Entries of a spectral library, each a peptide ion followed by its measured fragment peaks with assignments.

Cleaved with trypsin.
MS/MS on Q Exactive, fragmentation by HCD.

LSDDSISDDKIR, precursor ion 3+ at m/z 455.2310
97.479 158
102.056 126
110.072 240
120.081 339
129.103 344
131.082 189
136.076 164
143.119 145
147.114 149
159.077 203
173.129 456 a(2)
175.120 354 y(1)
187.145 274
201.124 265 b(2)
203.067 168 int. SD
215.140 257
217.083 112
232.141 214
233.166 300
294.182 110
300.083 121 int. SDD-H2O
318.095 191 int. SDD
387.116 169
405.127 144 int. SDDS
416.300 154 y(3)
423.739 140 y(7)++
467.257 244 y(8)++
524.769 282 y(9)++
535.250 148
567.298 129
576.301 147
582.283 368 y(10)++
616.794 134 y(11)-H2O++
625.800 734 y(11)++
646.354 122 y(5)
650.278 507
733.387 999 y(6)
797.344 149
846.475 214 y(7)
933.500 138 y(8)
Confidence in the match: very high